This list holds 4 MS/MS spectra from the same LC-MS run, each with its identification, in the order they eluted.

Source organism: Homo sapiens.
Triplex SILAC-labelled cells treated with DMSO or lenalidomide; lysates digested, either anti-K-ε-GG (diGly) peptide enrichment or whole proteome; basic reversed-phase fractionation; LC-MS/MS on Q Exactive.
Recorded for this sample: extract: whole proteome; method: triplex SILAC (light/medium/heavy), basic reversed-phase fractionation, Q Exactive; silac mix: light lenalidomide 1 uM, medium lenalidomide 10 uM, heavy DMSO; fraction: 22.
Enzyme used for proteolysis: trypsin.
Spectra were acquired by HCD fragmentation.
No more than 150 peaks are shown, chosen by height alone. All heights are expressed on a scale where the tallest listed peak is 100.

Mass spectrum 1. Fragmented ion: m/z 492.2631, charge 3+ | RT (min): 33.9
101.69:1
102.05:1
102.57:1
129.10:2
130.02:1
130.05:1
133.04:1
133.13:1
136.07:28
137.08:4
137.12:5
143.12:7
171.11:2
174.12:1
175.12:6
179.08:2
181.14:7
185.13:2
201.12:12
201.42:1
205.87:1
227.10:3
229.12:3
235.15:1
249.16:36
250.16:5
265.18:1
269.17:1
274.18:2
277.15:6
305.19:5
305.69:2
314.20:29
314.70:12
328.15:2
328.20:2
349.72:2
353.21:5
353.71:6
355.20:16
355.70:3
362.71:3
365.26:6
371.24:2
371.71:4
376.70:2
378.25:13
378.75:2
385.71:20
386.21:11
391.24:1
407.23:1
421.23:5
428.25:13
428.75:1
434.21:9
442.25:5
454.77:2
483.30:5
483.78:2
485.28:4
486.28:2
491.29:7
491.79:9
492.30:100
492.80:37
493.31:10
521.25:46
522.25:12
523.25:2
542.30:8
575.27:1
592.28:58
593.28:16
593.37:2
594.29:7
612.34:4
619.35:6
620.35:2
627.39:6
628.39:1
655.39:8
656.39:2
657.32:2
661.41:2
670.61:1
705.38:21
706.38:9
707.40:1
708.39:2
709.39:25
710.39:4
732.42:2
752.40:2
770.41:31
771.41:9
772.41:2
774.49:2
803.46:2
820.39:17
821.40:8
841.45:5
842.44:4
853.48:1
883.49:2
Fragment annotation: 592.28 y5 | 521.25 y4 | 770.41 b7 | 385.71 b7++ | 820.39 y7 | 593.28 y5 13C | 522.25 y4 13C | 201.12 internal-LD-CO | 386.21 b7++ 13C | 434.21 y3 | 771.41 b7 13C | 542.30 b5 | 655.39 b6 | 821.40 y7 13C | 143.12 internal-GL-CO | 594.29 y5 13C2 | 175.12 y1 | 627.39 a6 | 442.25 b8++ | 485.28 b4 | 229.12 internal-LD | 171.11 internal-GL | 883.49 b8 | 656.39 b6 13C | 185.13 internal-LA | 376.70 b7-H2O++ | 772.41 b7 13C2 | 328.20 b6++ | 274.18 y2 | 752.40 b7-H2O | 628.39 a6 13C | 133.04 immonium C(cam) | 102.05 immonium E
Leading candidate: RKAEGLDLASC[Carbamidomethyl]VR
Assignment confidence: 99%
Other possibilities: none
Modified residues: carbamidomethylation on C11; Precursor error: -3.2 ppm; Protein: ATP-dependent RNA helicase DDX55 (DDX55, Q8NHQ9); Position in protein: 151-163

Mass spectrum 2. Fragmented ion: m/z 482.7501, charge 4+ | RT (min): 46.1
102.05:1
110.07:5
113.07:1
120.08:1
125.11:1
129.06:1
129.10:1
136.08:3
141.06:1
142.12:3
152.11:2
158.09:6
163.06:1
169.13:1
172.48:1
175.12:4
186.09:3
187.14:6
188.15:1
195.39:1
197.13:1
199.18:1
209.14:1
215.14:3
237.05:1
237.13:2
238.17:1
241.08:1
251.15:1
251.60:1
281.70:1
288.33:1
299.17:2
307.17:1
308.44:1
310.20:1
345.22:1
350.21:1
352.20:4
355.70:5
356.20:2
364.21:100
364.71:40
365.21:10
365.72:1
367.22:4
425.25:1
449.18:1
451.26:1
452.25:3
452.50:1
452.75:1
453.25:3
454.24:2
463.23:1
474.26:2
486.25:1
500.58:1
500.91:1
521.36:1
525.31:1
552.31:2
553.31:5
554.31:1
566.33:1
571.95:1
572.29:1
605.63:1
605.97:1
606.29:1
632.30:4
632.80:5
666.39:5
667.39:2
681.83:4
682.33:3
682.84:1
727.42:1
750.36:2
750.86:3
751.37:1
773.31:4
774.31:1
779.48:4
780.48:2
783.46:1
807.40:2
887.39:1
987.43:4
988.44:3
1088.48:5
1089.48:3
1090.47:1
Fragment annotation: 364.21 y6++ | 364.71 y6++ 13C | 365.21 y6++ 13C2 | 187.14 a2 | 158.09 y1-NH3 | 355.70 y6-NH3++ | 553.31 internal-PREAV | 110.07 immonium H | 632.80 y10++ 13C | 681.83 y11++ | 175.12 y1 | 632.30 y10++ | 352.20 internal-TLH | 453.25 internal-TTLH | 215.14 b2 | 136.08 immonium Y | 750.86 y12++ 13C | 682.33 y11++ 13C | 750.36 y12++ | 474.26 y4 | 454.24 internal-PREA | 237.13 internal-HV | 356.20 y6-NH3++ 13C | 571.95 y14+++ | 566.33 b5 | 451.26 internal-TLHV | 727.42 y6 | 365.72 y6++ 13C3 | 751.37 y12++ 13C2 | 682.84 y11++ 13C2 | 572.29 y14+++ 13C | 197.13 b2-H2O | 251.15 internal-LH | 500.91 y12+++ 13C | 500.58 y12+++ | 605.63 y15+++ | 605.97 y15+++ 13C | 345.22 y3 | 307.17 y5-NH3++ | 350.21 internal-LHV | 554.31 internal-PREAV 13C | 102.05 immonium E | 209.14 internal-HV-CO | 188.15 a2 13C
Leading candidate: LTTLHVYEEDPREAVR
Assignment confidence: 90%
Other possibilities: none
Modified residues: none; Precursor error: -4.5 ppm; Protein: tRNA endonuclease ANKZF1 (ANKZF1, Q9H8Y5); Position in protein: 343-358

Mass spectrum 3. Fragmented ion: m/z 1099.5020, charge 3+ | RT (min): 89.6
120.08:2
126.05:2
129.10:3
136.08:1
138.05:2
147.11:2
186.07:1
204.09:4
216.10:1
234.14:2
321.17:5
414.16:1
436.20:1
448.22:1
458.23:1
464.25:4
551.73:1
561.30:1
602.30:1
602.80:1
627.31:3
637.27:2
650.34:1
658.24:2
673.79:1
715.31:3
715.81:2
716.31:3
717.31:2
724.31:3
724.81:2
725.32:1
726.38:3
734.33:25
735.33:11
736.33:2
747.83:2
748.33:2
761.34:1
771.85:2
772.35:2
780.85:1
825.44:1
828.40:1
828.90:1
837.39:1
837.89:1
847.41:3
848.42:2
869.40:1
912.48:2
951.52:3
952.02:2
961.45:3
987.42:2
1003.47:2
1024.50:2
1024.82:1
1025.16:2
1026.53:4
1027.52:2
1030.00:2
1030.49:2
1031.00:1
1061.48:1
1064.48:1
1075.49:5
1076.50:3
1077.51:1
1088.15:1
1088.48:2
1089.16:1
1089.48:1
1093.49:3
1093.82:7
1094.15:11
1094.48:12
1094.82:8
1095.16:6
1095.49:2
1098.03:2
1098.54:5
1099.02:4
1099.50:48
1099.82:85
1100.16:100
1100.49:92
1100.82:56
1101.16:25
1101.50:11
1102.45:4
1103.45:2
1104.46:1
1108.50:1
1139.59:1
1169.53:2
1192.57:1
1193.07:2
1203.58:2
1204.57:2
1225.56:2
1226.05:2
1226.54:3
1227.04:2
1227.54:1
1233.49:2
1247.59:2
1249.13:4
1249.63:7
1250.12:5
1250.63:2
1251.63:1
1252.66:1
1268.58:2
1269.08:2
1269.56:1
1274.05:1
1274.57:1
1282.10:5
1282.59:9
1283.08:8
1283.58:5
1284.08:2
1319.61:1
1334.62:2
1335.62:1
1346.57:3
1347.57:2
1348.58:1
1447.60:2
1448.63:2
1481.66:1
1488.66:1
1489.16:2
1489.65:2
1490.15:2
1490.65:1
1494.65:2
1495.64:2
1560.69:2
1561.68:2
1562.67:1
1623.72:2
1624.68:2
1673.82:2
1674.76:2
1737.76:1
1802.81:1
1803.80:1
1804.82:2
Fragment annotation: 1100.16 parent+++ 13C2 | 1100.49 parent+++ 13C3 | 1099.82 parent+++ 13C | 1099.50 parent+++ | 734.33 y7 | 1094.48 parent-NH3+++ 13C2 | 1094.15 parent-NH3+++ 13C | 735.33 y7 13C | 1094.82 parent-NH3+++ 13C3 | 1093.82 parent-NH3+++ | 1075.49 y10 | 321.17 y3 | 1282.10 b21++ | 1102.45 b9 | 715.31 b12-H2O++ | 1076.50 y10 13C | 716.31 b12-H2O++ 13C2 | 129.10 y1-H2O | 961.45 y9 | 1346.57 b11 | 724.31 b12++ | 1093.49 parent-H2O+++ | 847.41 y8 | 1347.57 b11 13C | 1103.45 b9 13C | 715.81 b12-H2O++ 13C | 1489.65 b25++ 13C2 | 1623.72 y14 | 1233.49 b10 | 1490.15 b25++ 13C3 | 1489.16 b25++ 13C | 747.83 y13++ | 772.35 b13-NH3++ | 1203.58 y11 | 736.33 y7 13C2 | 771.85 b13-H2O++ | 1560.69 b13 | 637.27 y6 | 234.14 y2 | 147.11 y1 | 1447.60 b12 | 987.42 b8 | 1334.62 y12 | 724.81 b12++ 13C | 848.42 y8 13C | 1494.65 y13 | 1077.51 y10 13C2 | 828.90 b14-H2O++ 13C | 1803.80 b15 13C | 1488.66 b25++ | 602.30 y11++ | 725.32 b12++ 13C2 | 414.16 internal-PSND | 436.20 y4 | 551.73 b9++ | 1348.58 b11 13C2 | 780.85 b13++ | 1802.81 b15 | 837.89 b14++ 13C | 602.80 y11++ 13C | 837.39 b14++ | 216.10 internal-SQ | 1335.62 y12 13C | 828.40 b14-H2O++ | 673.79 b11++
Leading candidate: GQDRWSQEDMLTLLEC[Carbamidomethyl]MKNNLPSNDSSK
Assignment confidence: 99%
Other possibilities: none
Modified residues: carbamidomethylation on C16; Precursor error: -2.0 ppm; Protein: Nucleolar transcription factor 1 (UBTF, P17480); Position in protein: 18-45

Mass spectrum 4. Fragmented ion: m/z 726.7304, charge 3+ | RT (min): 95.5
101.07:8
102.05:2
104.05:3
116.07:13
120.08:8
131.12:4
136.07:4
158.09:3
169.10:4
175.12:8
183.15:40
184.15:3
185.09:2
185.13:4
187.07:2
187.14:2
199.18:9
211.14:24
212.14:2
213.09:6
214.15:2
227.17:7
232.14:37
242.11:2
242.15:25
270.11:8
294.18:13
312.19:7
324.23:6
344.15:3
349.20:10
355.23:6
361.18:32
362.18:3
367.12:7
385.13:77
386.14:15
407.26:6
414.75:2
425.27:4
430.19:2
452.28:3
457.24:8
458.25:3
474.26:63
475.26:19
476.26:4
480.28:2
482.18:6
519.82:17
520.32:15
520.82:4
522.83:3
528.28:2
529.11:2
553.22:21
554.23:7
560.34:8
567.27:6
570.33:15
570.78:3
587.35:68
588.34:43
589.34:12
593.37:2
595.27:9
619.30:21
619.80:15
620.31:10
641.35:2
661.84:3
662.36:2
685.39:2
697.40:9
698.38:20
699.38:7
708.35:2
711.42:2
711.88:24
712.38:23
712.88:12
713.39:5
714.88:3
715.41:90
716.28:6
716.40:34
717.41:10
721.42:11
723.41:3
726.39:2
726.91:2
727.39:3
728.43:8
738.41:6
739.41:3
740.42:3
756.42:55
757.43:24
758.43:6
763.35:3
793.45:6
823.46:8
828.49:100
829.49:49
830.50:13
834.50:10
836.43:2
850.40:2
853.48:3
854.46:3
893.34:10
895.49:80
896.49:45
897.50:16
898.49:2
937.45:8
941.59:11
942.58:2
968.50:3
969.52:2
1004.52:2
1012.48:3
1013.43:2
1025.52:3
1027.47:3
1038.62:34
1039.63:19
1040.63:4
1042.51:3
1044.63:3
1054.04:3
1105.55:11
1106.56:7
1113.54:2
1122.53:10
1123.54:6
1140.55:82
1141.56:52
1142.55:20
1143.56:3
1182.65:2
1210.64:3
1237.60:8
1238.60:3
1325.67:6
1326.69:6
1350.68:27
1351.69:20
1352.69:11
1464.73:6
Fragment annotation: 828.49 y7 | 715.41 y6 | 1140.55 b11 | 385.13 internal-PN[Deamidated]GD | 587.35 y5 | 474.26 y4 | 756.42 b7 | 1141.56 b11 13C | 829.49 y7 13C | 588.34 b5 | 183.15 a2 | 232.14 y2 | 716.40 y6 13C | 1038.62 y9 | 361.18 y3 | 1350.68 b13 | 242.15 internal-LQ | 711.88 y13++ | 211.14 b2 | 757.43 b7 13C | 712.38 y13++ 13C | 553.22 internal-PAPN[Deamidated]GD | 1351.69 b13 13C | 698.38 y6-NH3 | 1039.63 y9 13C | 519.82 y9++ | 570.33 b5-H2O | 520.32 y9++ 13C | 386.14 internal-PN[Deamidated]GD 13C | 830.50 y7 13C2 | 294.18 y5++ | 712.88 y13++ 13C2 | 589.34 b5 13C | 1352.69 b13 13C2 | 717.41 y6 13C2 | 1122.53 b11-H2O | 349.20 y6-H2O++ | 199.18 internal-IL-CO | 595.27 internal-PN[Deamidated]GDPI | 697.40 y6-H2O | 728.43 a7 | 457.24 y4-NH3 | 560.34 a5 | 1237.60 b12 | 270.11 internal-PN[Deamidated]G | 175.12 y1 | 101.07 immonium Q | 554.23 internal-PAPN[Deamidated]GD 13C | 227.17 internal-IL | 312.19 internal-PLT | 355.23 internal-ILQ | 1123.54 b11-H2O 13C | 482.18 internal-PN[Deamidated]GDP | 324.23 b3 | 758.43 b7 13C2 | 213.09 internal-PN[Deamidated] | 738.41 b7-H2O | 407.26 b4-H2O | 136.07 immonium Y | 520.82 y9++ 13C2 | 425.27 b4 | 1040.63 y9 13C2 | 169.10 internal-PA | 158.09 y1-NH3 | 452.28 internal-PILQ | 1025.52 b10 | 968.50 b9 | 1238.60 b12 13C | 184.15 a2 13C | 458.25 y4-NH3 13C | 853.48 b8 | 362.18 y3 13C | 739.41 b7-H2O 13C | 344.15 y3-NH3 | 214.15 internal-LQ-CO | 102.05 immonium E | 212.14 b2 13C | 685.39 b6 | 187.07 internal-EG | 185.09 internal-PN[Deamidated]-CO | 414.75 y7++
Leading candidate: LPLTYPAPN[Deamidated]GDPILQLLEGR
Assignment confidence: 99%
Other possibilities: none
Modified residues: deamidation on N9; Precursor error: -1.8 ppm; Protein: Protein unc-13 homolog D (UNC13D, Q70J99); Position in protein: 1042-1061